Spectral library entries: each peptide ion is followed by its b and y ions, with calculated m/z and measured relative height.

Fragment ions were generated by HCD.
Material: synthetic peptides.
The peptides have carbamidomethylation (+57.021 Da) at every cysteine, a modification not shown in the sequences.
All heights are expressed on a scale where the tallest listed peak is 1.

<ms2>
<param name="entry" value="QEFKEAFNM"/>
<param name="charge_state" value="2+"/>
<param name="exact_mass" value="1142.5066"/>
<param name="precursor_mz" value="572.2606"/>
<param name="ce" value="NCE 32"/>
<mz_values>1015.455 994.463 886.413 880.420 739.344 733.352 662.314 611.249 533.272 508.231 497.735 440.714 411.170 264.101 258.108 150.058</mz_values>
<intensity_values>0.097 0.102 0.472 0.201 0.252 0.221 0.101 0.024 0.044 0.177 0.185 0.040 0.094 0.856 0.363 1.000</intensity_values>
<label>"y8" "b8" "y7" "b7" "y6" "b6" "b5" "y5" "b4" "y8++" "b8++" "b7++" "y3" "y2" "b2" "y1"</label>
</ms2>

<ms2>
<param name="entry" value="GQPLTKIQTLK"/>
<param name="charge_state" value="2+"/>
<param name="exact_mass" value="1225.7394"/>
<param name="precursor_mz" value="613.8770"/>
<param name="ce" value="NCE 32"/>
<mz_values>1080.641 1041.667 967.557 944.614 866.509 831.530 738.451 730.482 625.367 602.387 585.366 521.337 497.272 489.303 472.811 416.269 396.224 365.745 361.245 283.140 260.197 186.087 147.113</mz_values>
<intensity_values>0.004 0.372 0.007 0.068 0.005 0.236 0.011 0.072 0.001 0.084 0.004 1.000 0.009 0.050 0.041 0.020 0.010 0.004 0.030 0.031 0.027 0.303 0.067</intensity_values>
<label>"b10" "y9" "b9" "y8" "b8" "y7" "b7" "y6" "b6" "y5" "y10++" "y9++" "b5" "y4" "y8++" "y7++" "b4" "y6++" "y3" "b3" "y2" "b2" "y1"</label>
</ms2>

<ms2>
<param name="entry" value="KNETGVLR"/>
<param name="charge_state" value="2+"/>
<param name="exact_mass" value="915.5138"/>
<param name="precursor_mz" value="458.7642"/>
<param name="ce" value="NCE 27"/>
<mz_values>788.426 742.409 674.383 545.341 444.293 372.188 288.203 243.145 175.119</mz_values>
<intensity_values>1.000 0.027 0.356 0.219 0.091 0.033 0.039 0.033 0.142</intensity_values>
<label>"y7" "b7" "y6" "y5" "y4" "b3" "y2" "b2" "y1"</label>
</ms2>

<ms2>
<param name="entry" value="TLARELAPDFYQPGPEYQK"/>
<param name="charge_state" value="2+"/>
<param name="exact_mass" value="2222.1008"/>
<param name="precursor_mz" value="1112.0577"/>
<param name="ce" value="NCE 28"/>
<mz_values>1468.674 1405.711 1277.652 1256.595 1114.589 1109.526 1039.005 1004.992 974.976 967.521 946.463 818.404 755.441 721.352 684.404 664.330 571.320 438.235 275.171 147.113</mz_values>
<intensity_values>0.195 0.762 0.201 0.176 0.089 0.081 0.032 0.074 0.027 0.405 0.041 1.000 0.439 0.040 0.106 0.111 0.028 0.116 0.042 0.023</intensity_values>
<label>"y12" "b12" "b11" "y10" "b10" "y9" "b18++" "y17++" "b17++" "b9" "y8" "y7" "b7" "y6" "b6" "y5" "b5" "y3" "y2" "y1"</label>
</ms2>

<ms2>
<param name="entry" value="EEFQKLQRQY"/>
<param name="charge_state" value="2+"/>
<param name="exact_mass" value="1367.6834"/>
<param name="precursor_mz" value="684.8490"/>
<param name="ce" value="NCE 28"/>
<mz_values>1187.617 1110.605 1059.558 963.537 903.457 835.478 775.398 707.383 620.328 594.312 594.299 555.806 534.219 530.283 482.272 466.241 418.243 406.161 310.140 259.092 182.081</mz_values>
<intensity_values>0.008 0.189 0.078 0.331 0.064 0.688 0.141 1.000 0.214 0.936 0.936 0.741 0.092 0.133 0.093 0.337 0.077 0.124 0.063 0.407 0.022</intensity_values>
<label>"b9" "y8" "b8" "y7" "b7" "y6" "b6" "y5" "y9++" "b9++" "y4" "y8++" "b4" "b8++" "y7++" "y3" "y6++" "b3" "y2" "b2" "y1"</label>
</ms2>

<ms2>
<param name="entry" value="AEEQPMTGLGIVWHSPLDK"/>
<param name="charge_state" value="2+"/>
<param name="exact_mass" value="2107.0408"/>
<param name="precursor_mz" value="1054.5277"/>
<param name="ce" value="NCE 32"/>
<mz_values>1650.867 1553.814 1422.774 1321.726 1264.705 1151.621 1094.599 981.515 957.435 882.447 825.937 787.329 777.411 711.891 696.367 559.309 555.241 472.277 458.188 330.130 262.140 201.087 147.113</mz_values>
<intensity_values>1.000 0.133 0.406 0.567 0.130 0.627 0.093 0.348 0.055 0.488 0.797 0.053 0.056 0.129 0.369 0.434 0.076 0.590 0.104 0.343 0.136 0.585 0.061</intensity_values>
<label>"y15" "y14" "y13" "y12" "y11" "y10" "y9" "y8" "b9" "y7" "y15++" "b7" "y14++" "y13++" "y6" "y5" "b5" "y4" "b4" "b3" "y2" "b2" "y1"</label>
</ms2>

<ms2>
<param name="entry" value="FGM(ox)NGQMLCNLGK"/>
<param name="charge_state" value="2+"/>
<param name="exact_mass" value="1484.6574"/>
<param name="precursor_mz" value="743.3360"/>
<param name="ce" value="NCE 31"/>
<mz_values>1339.559 1338.596 1282.538 1169.454 1134.539 1020.497 963.475 895.380 835.416 782.296 704.376 669.802 651.255 641.291 591.292 523.197 466.175 431.261 352.133 317.218 205.097 204.134 147.113</mz_values>
<intensity_values>0.028 0.046 0.029 0.029 0.598 0.672 0.236 0.050 0.942 0.057 0.786 0.022 0.054 0.072 1.000 0.121 0.093 0.471 0.319 0.381 0.272 0.883 0.186</intensity_values>
<label>"b12" "y12" "b11" "b10" "y10" "y9" "y8" "b8" "y7" "b7" "y6" "y12++" "b6" "y11++" "y5" "b5" "b4" "y4" "b3" "y3" "b2" "y2" "y1"</label>
</ms2>

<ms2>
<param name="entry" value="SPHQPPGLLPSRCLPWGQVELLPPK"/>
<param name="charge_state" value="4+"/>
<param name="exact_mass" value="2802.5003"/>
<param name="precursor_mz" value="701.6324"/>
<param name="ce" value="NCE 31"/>
<mz_values>1536.824 1005.012 995.551 980.578 940.983 939.009 927.505 912.472 886.472 819.433 814.421 795.497 770.906 768.916 714.364 703.367 696.429 670.344 632.358 626.342 567.386 476.579 464.256 454.302 450.210 407.714 398.252 341.218 322.151 284.197 244.166 185.092 171.113 147.113</mz_values>
<intensity_values>0.050 0.057 0.036 0.081 0.049 0.269 0.071 0.054 0.057 0.042 0.267 0.123 0.183 0.019 0.062 0.038 0.182 0.045 0.044 0.055 0.056 0.023 0.104 0.068 0.184 0.102 0.027 1.000 0.027 0.017 0.174 0.051 0.034 0.093</intensity_values>
<label>"y13" "b18++" "y17++" "y9" "b17++" "y16++" "b9" "b16++" "b24+++" "b15++" "b8" "y7" "b14++" "y13++" "b13++" "b19+++" "y6" "b18+++" "y11++" "y16+++" "y5" "b13+++" "b9++" "y4" "b4" "b8++" "y7++" "y3" "b3" "y5++" "y2" "b2" "y3++" "y1"</label>
</ms2>

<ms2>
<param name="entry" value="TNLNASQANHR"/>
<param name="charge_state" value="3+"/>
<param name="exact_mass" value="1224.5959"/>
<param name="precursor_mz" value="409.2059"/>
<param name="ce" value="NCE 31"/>
<mz_values>897.429 783.386 712.349 625.316 562.781 505.760 497.258 449.218 426.221 392.196 356.678 312.178 216.098 175.119</mz_values>
<intensity_values>0.211 0.472 0.624 0.465 0.056 0.196 1.000 0.261 0.347 0.423 0.401 0.183 0.705 0.287</intensity_values>
<label>"y8" "y7" "y6" "y5" "y10++" "y9++" "y4" "y8++" "y3" "y7++" "y6++" "y2" "b2" "y1"</label>
</ms2>

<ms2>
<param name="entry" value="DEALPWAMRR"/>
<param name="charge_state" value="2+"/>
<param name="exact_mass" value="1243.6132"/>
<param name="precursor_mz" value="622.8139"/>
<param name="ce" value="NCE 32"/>
<mz_values>816.430 565.300 500.779 465.261 408.719 316.114 245.077 175.119</mz_values>
<intensity_values>0.372 0.893 0.212 0.175 0.722 0.576 0.478 1.000</intensity_values>
<label>"y6" "y9++" "y8++" "y7++" "y6++" "b3" "b2" "y1"</label>
</ms2>

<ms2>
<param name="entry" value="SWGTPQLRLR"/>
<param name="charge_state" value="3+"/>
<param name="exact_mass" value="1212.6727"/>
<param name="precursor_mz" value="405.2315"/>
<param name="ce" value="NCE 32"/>
<mz_values>782.500 685.447 563.828 557.388 470.788 444.304 442.277 391.753 343.227 288.203 279.198 274.119 175.119</mz_values>
<intensity_values>0.041 0.016 0.052 0.012 1.000 0.009 0.044 0.431 0.014 0.041 0.008 0.688 0.159</intensity_values>
<label>"y6" "y5" "y9++" "y4" "y8++" "y3" "y7++" "y6++" "y5++" "y2" "y4++" "b2" "y1"</label>
</ms2>

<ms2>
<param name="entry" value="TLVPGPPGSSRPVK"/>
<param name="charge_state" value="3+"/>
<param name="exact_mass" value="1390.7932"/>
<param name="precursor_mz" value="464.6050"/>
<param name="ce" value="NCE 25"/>
<mz_values>981.548 924.526 827.473 730.421 589.338 586.367 539.804 525.291 491.277 462.767 414.240 365.714 343.234 314.207 215.139 147.113</mz_values>
<intensity_values>0.021 0.006 0.050 0.012 0.207 0.003 1.000 0.006 0.088 0.269 0.015 0.002 0.003 0.082 0.381 0.008</intensity_values>
<label>"y10" "y9" "y8" "y7" "y12++" "y5" "y11++" "b11++" "y10++" "y9++" "y8++" "y7++" "y3" "b3" "b2" "y1"</label>
</ms2>

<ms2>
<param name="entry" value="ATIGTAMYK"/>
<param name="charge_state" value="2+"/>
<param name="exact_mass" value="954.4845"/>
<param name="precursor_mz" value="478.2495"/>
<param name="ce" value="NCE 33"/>
<mz_values>884.455 783.407 670.323 613.301 512.254 441.217 343.198 310.176 173.092 147.113</mz_values>
<intensity_values>0.048 0.488 1.000 0.136 0.110 0.173 0.032 0.346 0.287 0.364</intensity_values>
<label>"y8" "y7" "y6" "y5" "y4" "y3" "b4" "y2" "b2" "y1"</label>
</ms2>